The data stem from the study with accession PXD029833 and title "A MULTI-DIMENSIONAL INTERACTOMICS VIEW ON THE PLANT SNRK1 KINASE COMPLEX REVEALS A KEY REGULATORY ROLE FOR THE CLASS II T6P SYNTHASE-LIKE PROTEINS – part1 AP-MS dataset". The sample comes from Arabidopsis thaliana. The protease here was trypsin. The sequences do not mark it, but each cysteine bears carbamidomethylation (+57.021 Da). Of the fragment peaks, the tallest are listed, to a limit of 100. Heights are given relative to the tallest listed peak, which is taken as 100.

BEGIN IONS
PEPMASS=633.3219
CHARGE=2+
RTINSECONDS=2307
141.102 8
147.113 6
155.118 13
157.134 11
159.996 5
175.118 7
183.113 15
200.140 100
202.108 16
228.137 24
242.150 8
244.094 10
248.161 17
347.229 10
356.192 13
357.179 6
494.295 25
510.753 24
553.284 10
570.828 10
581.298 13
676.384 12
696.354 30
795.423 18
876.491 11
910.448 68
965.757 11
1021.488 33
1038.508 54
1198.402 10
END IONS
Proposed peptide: NLQDVSDFVTK (firm, 99%)
Modified residues: none
Elemental formula: C55H88N14O20
Monoisotopic mass: 1264.6299 Da
Precursor error: -0.5 ppm
Explained intensity: 75%
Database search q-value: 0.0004
Measured neutral mass: 1264.629 Da
Order taken from the database: N1-L2, S6-D7
Matched peaks:
147.113 y1
200.140 a2
228.137 b2
242.150 int LQ
244.094 int QD
248.161 y2
347.229 y3
356.192 b3
357.179 int LQD
494.295 y4
510.753 y9-H2O(2+)
696.354 y6
795.423 y7
910.448 y8
1021.488 y9-NH3
1038.508 y9